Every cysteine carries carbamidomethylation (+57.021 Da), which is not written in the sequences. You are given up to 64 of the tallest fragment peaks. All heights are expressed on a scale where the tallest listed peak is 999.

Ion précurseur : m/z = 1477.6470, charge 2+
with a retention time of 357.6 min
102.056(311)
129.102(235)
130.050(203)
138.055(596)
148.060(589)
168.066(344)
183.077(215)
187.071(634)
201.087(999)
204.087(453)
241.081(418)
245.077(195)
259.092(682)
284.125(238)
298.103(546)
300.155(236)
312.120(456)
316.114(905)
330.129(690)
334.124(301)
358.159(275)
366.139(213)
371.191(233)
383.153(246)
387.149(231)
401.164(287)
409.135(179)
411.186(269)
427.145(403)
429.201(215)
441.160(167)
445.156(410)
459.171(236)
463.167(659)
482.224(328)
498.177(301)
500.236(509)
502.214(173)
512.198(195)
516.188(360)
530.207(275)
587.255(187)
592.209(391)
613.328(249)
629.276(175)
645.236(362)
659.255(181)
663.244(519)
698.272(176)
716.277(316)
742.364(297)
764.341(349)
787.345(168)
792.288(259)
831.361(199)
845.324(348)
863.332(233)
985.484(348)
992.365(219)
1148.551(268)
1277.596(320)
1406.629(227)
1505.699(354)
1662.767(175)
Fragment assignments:
y1 +E	148.060
y3 +GE	334.124
y4 +E	463.167
y5 +E	592.209
y6 +A	663.244
y7 +E	792.288
y8 +A	863.332
y9 +E	992.365
b2 +ED	245.077
b3 +L	358.159
b4 +A	429.201
b5 +A	500.236
b6 +L	613.328
b7 +E	742.364
b9 +KD	985.484
b10 +Y	1148.551
b11 +E	1277.596
b12 +E	1406.629
b13 +V	1505.699
y1-H2O	130.050
y2-H2O	259.092
y3-H2O	316.114
y4-H2O	445.156
y6-H2O	645.236
y8-H2O	845.324
b4-H2O	411.186
b5-H2O	482.224
a1	102.056
int(EA-H2O)	183.077
int(EG)	187.071
int(EA)	201.087
int(DLA)	300.155
int(EAE-H2O)	312.120
int(EAE)	330.129
int(DLAA)	371.191
int(AEEG)	387.149
int(EAEA)	401.164
int(EAEE)	459.171
Call: EDLAALEKDYEEVGVDSVEAEAEEGEE, 0.99
Modified residues: none
Chemical formula: C123H188N28O56
Monoisotopic mass: 2953.2724 Da
Mass error: +2.4 ppm
Explained intensity: 67%
Cleavages seen: 19 of 26
Residues the ladder does not order: E1-D2, K8-D9, G14-V18, G25-E26

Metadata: The sample was sourced from Homo sapiens. Experimental condition: material: ejaculated spermatozoa. For these spectra the fragmentation method was HCD.